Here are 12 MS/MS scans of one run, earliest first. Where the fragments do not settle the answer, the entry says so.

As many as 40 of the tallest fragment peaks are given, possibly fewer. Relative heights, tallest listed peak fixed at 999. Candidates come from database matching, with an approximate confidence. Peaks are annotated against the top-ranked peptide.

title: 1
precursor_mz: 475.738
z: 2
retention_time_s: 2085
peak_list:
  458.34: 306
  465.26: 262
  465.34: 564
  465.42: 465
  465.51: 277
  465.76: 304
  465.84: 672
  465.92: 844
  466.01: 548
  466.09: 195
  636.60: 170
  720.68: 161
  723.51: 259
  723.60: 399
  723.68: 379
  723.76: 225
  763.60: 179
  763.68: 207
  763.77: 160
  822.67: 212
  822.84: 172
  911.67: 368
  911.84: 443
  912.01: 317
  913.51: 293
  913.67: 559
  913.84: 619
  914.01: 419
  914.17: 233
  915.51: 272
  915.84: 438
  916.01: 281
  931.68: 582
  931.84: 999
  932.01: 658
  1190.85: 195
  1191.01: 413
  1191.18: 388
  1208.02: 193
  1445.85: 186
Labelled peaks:
  636.60 y5
  723.60 y6
  822.67 y7
Sequence: AGVSNEAFR
Assignment confidence: 0.70

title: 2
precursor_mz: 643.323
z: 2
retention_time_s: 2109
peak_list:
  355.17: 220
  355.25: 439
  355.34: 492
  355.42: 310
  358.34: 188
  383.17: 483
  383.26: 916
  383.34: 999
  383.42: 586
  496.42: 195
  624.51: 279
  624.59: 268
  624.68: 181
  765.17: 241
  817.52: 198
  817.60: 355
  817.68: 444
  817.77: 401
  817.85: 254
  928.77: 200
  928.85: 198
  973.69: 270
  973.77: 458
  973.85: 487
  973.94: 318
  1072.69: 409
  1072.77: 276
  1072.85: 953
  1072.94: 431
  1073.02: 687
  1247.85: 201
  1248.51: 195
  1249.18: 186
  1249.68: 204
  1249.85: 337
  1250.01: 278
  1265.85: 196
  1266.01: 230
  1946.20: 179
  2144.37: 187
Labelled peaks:
  358.34 y3
  817.68 y7
  973.85 y9
  1072.85 y10
  928.77 b9
Sequence: NVVGVSQDEPNK
Assignment confidence: 0.55

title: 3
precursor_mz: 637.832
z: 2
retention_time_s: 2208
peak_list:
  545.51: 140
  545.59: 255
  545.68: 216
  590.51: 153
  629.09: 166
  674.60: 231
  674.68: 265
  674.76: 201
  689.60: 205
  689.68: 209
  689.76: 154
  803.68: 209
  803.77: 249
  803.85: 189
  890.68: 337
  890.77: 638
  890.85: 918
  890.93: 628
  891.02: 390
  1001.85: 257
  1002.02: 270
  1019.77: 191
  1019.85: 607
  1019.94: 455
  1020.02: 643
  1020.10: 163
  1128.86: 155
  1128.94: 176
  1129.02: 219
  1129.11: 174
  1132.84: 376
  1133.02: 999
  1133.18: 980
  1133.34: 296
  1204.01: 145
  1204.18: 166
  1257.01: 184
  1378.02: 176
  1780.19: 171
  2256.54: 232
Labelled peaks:
  545.59 y4
  674.68 y5
  803.77 y6
  890.85 y7
  1019.85 y8
  1133.02 y9
  1204.01 y10
  1129.02 b10
  1001.85 y8-H2O
  629.09 parent-H2O^2+
Sequence: AAIESEEELRK
Assignment confidence: 0.90

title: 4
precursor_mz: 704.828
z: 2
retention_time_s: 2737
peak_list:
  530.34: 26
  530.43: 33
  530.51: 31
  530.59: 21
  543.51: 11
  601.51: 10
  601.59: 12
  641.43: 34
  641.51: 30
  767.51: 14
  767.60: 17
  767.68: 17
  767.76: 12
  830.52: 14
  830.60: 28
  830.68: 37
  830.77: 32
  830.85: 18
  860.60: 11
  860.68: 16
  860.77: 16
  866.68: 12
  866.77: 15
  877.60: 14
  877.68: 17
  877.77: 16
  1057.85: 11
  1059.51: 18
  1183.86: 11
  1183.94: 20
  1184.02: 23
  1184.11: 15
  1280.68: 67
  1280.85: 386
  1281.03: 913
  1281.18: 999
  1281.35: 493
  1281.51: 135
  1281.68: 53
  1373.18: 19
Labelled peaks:
  1184.02 y11
  1281.03 y12
  530.43 y5-NH3
Sequence: GAPPGYVGYEEGGR
Assignment confidence: 0.25

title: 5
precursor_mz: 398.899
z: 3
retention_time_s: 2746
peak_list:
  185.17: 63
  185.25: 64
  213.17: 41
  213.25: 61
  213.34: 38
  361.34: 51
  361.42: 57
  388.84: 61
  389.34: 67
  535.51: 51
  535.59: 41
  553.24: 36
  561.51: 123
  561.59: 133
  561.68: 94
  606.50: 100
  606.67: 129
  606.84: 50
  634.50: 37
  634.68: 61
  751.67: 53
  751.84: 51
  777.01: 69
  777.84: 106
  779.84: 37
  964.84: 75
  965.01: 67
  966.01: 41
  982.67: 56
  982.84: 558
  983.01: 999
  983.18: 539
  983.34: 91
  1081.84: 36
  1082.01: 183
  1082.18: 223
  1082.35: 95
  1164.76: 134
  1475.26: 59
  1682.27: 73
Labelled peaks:
  561.59 y5
  983.01 y9
  1082.01 y10
  213.25 b2
  535.51 b5
  634.68 b6
  964.84 y9-H2O
  606.67 a6
Sequence: LVNHAVSLVDK
Assignment confidence: 0.40

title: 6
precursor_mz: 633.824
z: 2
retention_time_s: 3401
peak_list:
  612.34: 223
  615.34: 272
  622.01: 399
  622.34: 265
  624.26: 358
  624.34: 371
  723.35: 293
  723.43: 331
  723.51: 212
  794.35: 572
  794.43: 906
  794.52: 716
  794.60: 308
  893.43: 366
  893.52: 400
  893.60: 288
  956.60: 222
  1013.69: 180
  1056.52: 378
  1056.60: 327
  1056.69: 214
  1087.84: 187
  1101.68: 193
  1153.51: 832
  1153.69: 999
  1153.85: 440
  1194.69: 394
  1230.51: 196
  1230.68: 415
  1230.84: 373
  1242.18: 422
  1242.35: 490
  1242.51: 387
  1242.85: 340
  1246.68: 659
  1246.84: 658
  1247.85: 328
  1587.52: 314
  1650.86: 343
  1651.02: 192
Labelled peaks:
  624.34 y5
  723.43 y6
  794.43 y7
  893.52 y8
  1056.52 y9
  1153.69 y10
Sequence: LPYVAVC[Carbamidomethyl]DTTK
Assignment confidence: 0.99

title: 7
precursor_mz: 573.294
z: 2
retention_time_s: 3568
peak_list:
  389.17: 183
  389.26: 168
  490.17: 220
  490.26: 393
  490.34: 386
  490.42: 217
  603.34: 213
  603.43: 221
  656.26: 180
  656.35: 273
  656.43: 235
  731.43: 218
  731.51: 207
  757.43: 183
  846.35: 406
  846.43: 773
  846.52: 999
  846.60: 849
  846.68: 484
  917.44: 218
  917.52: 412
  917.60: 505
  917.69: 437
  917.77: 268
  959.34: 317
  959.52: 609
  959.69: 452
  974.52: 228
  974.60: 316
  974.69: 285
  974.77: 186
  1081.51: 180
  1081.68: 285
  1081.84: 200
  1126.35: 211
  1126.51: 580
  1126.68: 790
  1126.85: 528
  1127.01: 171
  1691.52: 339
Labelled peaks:
  389.17 y3
  490.26 y4
  603.43 y5
  731.43 y6
  846.52 y7
  959.52 y8
  656.35 b6
  757.43 b7
Sequence: DALDQLTVDR
Assignment confidence: 0.90

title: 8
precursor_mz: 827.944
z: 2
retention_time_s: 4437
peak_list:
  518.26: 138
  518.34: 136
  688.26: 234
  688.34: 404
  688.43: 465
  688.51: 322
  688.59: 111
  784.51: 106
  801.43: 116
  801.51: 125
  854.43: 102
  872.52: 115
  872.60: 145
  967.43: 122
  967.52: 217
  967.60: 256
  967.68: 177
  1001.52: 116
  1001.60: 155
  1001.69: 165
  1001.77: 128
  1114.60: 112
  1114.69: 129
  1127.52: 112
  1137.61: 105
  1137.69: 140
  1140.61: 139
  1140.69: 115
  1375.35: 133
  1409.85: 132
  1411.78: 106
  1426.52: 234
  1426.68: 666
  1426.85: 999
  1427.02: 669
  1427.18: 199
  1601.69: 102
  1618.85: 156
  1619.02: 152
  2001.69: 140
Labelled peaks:
  518.26 y4
  688.43 y6
  801.51 y7
  872.60 y8
  1001.69 y9
  1114.69 y10
  1426.85 y13
  854.43 b8
  967.60 b9
  1137.69 b11
  784.51 y7-NH3
  1409.85 y13-NH3
Sequence: IDPSQIEAIGITNQR
Assignment confidence: 0.99

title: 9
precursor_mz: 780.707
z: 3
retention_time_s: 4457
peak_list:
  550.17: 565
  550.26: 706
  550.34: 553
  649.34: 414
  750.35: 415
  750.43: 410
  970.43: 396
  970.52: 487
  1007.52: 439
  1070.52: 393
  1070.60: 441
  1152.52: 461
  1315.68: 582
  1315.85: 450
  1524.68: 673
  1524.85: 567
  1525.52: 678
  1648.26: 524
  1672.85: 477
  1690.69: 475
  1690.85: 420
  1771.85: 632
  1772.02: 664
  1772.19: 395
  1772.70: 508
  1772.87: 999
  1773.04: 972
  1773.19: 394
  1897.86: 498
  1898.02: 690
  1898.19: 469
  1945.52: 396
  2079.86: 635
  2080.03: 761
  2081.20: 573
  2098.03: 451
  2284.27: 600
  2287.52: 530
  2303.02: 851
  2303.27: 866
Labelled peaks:
  550.26 y4
  649.34 y5
  750.35 y6
  1007.52 y9
  970.52 b9
Sequence: IQEGNDLTVVTYGAQ[Deamidated]TVDC[Carbamidomethyl]QK
Assignment confidence: 0.80

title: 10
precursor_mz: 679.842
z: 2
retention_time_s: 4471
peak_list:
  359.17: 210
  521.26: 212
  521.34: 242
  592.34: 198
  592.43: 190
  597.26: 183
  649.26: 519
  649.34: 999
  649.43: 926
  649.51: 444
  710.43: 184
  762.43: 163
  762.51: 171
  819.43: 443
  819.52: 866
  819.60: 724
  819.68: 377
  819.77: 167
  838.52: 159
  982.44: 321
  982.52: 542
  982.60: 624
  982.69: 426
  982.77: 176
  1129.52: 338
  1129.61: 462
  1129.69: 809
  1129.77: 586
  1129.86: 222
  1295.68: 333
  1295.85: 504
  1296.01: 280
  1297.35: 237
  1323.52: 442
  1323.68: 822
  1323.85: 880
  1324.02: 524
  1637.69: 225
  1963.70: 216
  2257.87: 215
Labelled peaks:
  521.34 y4
  592.34 y5
  649.34 y6
  762.51 y7
  819.52 y8
  982.60 y9
  1129.69 y10
  597.26 b5
  710.43 b6
  838.52 b8
  359.17 b3-H2O
Sequence: [Carbamidomethyl]-ATFYGIGAC[Carbamidomethyl]LTK
Assignment confidence: 0.50

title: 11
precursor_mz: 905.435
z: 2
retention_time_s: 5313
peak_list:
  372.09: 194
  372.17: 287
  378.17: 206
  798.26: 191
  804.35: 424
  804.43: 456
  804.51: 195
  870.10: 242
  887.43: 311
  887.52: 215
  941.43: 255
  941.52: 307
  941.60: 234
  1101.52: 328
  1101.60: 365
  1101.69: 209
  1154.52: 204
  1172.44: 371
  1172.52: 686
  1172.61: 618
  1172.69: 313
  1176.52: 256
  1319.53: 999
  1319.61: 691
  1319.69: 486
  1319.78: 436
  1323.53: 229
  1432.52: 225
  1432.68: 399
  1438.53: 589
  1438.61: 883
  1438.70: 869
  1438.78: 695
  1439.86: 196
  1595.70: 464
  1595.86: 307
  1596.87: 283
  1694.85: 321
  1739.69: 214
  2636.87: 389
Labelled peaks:
  372.17 y4
  804.43 y8
  941.52 y9
  1101.60 y10
  1172.52 y11
  1319.53 y12
  1432.68 y13
  1595.70 y14
  798.26 y14^2+
  1694.85 y15
  378.17 b3
  1176.52 b10
  1323.53 b11
  1438.61 b12
  1154.52 y11-H2O
Sequence: DVYIFAC[Carbamidomethyl]HGLFN[Deamidated]GPAK
Assignment confidence: 0.99

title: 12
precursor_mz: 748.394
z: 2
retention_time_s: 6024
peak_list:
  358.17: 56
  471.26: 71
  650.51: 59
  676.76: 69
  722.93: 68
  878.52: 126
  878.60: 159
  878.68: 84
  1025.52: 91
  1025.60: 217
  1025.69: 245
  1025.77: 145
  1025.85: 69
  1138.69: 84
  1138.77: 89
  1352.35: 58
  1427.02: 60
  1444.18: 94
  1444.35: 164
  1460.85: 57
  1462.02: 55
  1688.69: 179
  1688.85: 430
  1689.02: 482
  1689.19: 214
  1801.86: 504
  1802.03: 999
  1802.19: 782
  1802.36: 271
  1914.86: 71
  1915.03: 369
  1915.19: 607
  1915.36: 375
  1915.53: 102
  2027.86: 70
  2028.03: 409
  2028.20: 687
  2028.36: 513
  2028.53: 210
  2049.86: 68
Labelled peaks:
  650.51 y5
  878.60 y7
  1025.69 y8
  1138.77 y9
  358.17 b3
  471.26 b4
Sequence: NDQLFDINYLIK
Assignment confidence: 0.65

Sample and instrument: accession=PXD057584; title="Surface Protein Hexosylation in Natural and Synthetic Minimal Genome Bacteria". The study's record names Mycoplasmoides genitalium G37 and Mycoplasma mycoides subsp. capri str. GM12. The study tests whether the surface protein hexosylation system, which uses hexoses cleaved from exogenous oligosaccharides, is conserved in minimal-genome mycoplasmas, including the synthetic minimal bacterium JCVI-Syn3A. Membrane-enriched proteins were digested and analysed by LC-MS/MS to find hexosylated peptides and sites. Sample details: strain: JCVI-Syn3A; material: membrane-enriched cell fraction; genotype: synthetic minimal genome; medium: SP4 medium with 3 mg/mL maltose; time: stationary phase; extract: trypsin/Lys-C digest, C18 cleanup. The protease used was trypsin. The mass spectrometer was LTQ Orbitrap Velos Pro. Fragments were measured at unit resolution, so match them within 0.5 m/z.